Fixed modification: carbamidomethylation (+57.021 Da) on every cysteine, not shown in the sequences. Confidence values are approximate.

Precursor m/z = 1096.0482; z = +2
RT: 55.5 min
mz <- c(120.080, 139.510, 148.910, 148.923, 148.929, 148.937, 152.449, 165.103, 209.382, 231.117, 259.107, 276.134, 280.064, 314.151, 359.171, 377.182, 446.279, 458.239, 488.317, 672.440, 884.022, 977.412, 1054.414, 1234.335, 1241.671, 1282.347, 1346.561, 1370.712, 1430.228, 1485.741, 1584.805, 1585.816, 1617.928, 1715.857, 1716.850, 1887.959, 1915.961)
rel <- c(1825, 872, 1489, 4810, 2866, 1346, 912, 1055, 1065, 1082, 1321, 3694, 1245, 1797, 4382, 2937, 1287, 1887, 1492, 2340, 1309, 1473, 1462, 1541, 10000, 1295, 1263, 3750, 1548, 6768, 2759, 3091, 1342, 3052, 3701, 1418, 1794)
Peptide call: FQTVMVDEPDEIDAISILR [weak] / FQTVMVDEPDELDAISILR [weak]
Mass alone cannot separate the I and L versions.
Assigned peaks (first sequence): {"imm(F)": 120.08, "internal VM": 231.12, "b_2-NH3": 259.11, "b_2": 276.13, "b_3-H2O": 359.17, "b_3": 377.18, "b_4-H2O": 458.24, "y_4": 488.32, "y_6": 672.44, "y_11": 1241.67, "y_12": 1370.71, "y_13": 1485.74, "y_14": 1584.81, "y_14+i": 1585.82, "y_15": 1715.86, "y_15+i": 1716.85, "y_17": 1915.96}

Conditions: Taxonomy: Prevotella intermedia ATCC 25611 = DSM 20706. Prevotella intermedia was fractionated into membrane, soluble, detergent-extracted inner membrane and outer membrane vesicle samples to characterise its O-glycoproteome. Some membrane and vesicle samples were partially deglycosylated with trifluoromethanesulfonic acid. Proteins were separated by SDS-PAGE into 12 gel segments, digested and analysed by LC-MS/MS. Sample details: strain: ATCC 25611. The protease used was trypsin. The instrument in this experiment was Orbitrap Fusion Lumos.